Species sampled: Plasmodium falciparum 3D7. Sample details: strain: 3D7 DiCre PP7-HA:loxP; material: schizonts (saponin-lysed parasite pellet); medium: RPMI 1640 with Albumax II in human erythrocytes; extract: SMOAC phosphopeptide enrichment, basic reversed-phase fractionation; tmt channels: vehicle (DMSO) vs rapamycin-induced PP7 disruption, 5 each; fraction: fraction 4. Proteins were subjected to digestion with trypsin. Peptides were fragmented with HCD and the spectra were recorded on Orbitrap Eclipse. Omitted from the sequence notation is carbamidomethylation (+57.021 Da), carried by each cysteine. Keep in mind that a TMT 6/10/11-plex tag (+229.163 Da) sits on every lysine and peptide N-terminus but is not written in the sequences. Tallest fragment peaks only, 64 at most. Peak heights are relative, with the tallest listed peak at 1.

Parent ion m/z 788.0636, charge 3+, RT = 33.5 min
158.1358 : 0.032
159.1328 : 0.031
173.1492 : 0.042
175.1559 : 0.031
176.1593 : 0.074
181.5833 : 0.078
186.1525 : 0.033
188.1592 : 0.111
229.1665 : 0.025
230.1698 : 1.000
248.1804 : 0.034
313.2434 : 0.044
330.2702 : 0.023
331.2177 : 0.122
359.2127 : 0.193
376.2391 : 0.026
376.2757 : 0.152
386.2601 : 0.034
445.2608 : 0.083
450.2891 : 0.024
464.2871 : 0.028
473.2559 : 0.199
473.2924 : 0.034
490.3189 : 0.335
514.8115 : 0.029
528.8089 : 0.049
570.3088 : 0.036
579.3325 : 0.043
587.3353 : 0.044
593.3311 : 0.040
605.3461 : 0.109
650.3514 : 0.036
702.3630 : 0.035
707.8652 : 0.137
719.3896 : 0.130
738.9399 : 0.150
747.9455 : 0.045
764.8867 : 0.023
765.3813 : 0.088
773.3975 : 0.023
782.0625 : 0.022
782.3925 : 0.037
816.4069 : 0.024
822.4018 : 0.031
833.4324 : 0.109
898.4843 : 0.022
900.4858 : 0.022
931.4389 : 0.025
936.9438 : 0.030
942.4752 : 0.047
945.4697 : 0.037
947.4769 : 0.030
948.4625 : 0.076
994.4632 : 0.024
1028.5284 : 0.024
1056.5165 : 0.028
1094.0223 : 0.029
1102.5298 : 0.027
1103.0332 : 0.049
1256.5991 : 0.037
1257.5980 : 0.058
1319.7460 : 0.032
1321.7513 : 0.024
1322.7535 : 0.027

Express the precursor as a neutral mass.
(m/z − 1.00728) × 3 = 2361.169 Da.

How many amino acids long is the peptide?
The peptide is 14 residues long.

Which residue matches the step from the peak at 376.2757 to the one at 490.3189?
The observed gap, 114.0432, agrees with the residue mass of asparagine (N), 114.0429.

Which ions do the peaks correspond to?
* 376.2757 = y1+ +K
* 490.3189 = y2+ +N
* 605.3461 = y3+ +D
* 719.3896 = y4+ +N
* 833.4324 = y5+ +N
* 948.4625 = y6+ +N[Deamidated]
* 945.4697 = y12++
* 359.2127 = b1+ +E
* 473.2559 = b2+ +N
* 570.3088 = b3+ +P
* 464.2871 = b4++ +K
* 528.8089 = b5++ +E
* 593.3311 = b6++ +E
* 650.3514 = b7++ +N
* 707.8652 = b8++ +D
* 765.3813 = b9++ +N[Deamidated]
* 822.4018 = b10++ +N
* 936.9438 = b12++ +ND
* 473.2924 = y2-NH3+
* 587.3353 = y3-H2O+
* 702.3630 = y4-NH3+
* 816.4069 = y5-NH3+
* 931.4389 = y6-NH3+
* 331.2177 = a1+
* 445.2608 = a2+
* 782.0625 = precursor-H2O+++
* 782.3925 = precursor-NH3+++
* 942.4752 = internal PKEEND
* 230.1698 = whole tag

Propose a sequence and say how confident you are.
{"ENPKEENDN[Deamidated]NNDNK": 0.95, "ENPKEENDNN[Deamidated]NDNK": 0.05}

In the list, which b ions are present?
b1, b2, b3, b4, b5, b6, b7, b8, b9, b10 and b12.

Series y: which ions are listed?
y1, y2, y3, y4, y5, y6 and y12.

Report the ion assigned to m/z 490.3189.
m/z 490.3189, ion y2+, the last 2 residues (NK), charge 1+.